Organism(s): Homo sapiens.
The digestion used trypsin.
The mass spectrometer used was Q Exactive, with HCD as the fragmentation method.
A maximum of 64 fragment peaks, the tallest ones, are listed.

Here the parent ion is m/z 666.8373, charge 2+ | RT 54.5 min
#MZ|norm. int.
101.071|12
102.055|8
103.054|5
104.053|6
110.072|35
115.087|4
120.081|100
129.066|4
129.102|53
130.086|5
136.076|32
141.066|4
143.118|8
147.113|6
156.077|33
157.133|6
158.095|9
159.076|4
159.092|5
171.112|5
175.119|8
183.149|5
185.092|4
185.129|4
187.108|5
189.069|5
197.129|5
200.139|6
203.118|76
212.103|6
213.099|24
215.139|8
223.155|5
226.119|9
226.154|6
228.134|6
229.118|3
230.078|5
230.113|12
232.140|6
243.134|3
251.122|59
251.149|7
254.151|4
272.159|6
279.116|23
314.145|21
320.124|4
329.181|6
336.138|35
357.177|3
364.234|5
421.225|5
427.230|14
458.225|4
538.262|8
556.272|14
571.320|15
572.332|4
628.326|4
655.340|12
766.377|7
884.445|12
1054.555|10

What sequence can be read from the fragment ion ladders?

Neutral precursor mass: 1331.660 Da, from m/z 666.8373 at charge 2+.

The y series is read from the C-terminus and starts from water plus a proton (19.018):
y1 156.077: +137.059 = H
y2 213.099: +57.022 = G
y3 314.145: +101.046 = T
y4 427.230: +113.085 = L/I
y5 556.272: +129.042 = E
y6 655.340: +99.068 = V
y8 884.445: +229.105 = tentatively Q + T, order unknown
y10 1054.555: +170.110 = tentatively A + V, or G + L/I, order unknown
The last y ion falls 278.11 short of MH+, which corresponds to tentatively F + M, order unknown

The b-ion series, read from the N-terminus, with a start of 1.007 (one proton):
b2 279.116: +278.109 = tentatively D + Y, or F + M, order unknown
b3 336.138: +57.022 = G

Across the two ladders, b 336.138 to the complement of y 884.445: 113.09 = L/I

That gives [278.109]GL[229.105]VELTGH; these steps do not settle the rest. L is written for L/I.

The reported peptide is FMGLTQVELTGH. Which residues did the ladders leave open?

- FM: calculated 278.109, observed 278.109
- TQ: calculated 229.106, observed 229.105
Calculated mass 1331.654 Da; observed 1331.660 Da.

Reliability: very strong, 99%
Fragment matches: y1 at 156.08, y2 at 213.10, y3 at 314.15, y4 at 427.23, y5 at 556.27, y6 at 655.34, y8 at 884.45, y10 at 1054.56, b2 at 279.12, b3 at 336.14, y5-H2O at 538.26, y7-NH3 at 766.38, a2 at 251.12, TG-H2O internal at 141.07, GL-CO internal at 143.12, TG internal at 159.08, GL internal at 171.11, MG internal at 189.07, LT-H2O internal at 197.13, QV-CO internal at 200.14, TQ-H2O internal at 212.10, LT internal at 215.14, QV internal at 228.13, VE internal at 229.12, TQ internal at 230.11, EL internal at 243.13, GLT-H2O internal at 254.15, GLT internal at 272.16, TQV internal at 329.18, QVE internal at 357.18, TQVE internal at 458.23, imm(Q) at 101.07, imm(E) at 102.06, imm(M) at 104.05, imm(H) at 110.07, imm(F) at 120.08